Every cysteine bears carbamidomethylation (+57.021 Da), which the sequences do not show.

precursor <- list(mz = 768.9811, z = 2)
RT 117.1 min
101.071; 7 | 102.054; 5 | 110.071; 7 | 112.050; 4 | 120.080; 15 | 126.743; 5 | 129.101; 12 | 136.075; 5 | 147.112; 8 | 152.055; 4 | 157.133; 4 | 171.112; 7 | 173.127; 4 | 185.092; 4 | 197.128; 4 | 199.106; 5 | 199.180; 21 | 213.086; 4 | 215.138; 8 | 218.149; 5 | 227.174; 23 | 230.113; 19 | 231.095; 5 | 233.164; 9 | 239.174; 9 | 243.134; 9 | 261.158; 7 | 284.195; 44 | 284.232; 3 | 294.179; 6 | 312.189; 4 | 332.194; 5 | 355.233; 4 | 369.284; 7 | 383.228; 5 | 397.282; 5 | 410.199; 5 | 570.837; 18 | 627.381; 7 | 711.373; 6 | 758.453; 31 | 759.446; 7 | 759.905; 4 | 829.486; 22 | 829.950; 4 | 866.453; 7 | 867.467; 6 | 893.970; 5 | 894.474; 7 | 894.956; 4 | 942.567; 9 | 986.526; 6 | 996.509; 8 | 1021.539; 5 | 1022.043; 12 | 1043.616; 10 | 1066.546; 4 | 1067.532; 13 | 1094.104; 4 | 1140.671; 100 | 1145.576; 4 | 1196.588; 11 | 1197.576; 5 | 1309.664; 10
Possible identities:
1. LGILPTIAPYLLPR (0.50)
2. LAVLPTIAPYLLPR (0.45)
Peak labels, taking the likeliest candidate: {"y6": 758.453, "y7": 829.486, "y8": 942.567, "y9": 1043.616, "y10": 1140.671, "y10++": 570.837, "y11++": 627.381, "b2": 171.112, "b3": 284.195, "b4": 397.282, "a4": 369.284, "TI-H2O internal": 197.128, "PT internal": 199.106, "IL-CO internal": 199.180, "TI internal": 215.138, "IL internal": 227.174, "LPT-H2O internal": 294.179, "LPT internal": 312.189, "PTIA internal": 383.228, "imm. Y": 136.075}

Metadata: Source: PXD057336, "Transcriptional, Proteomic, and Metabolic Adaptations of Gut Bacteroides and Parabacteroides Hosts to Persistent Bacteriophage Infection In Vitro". The protease used was trypsin. Acquisition: HCD on Orbitrap Exploris 480.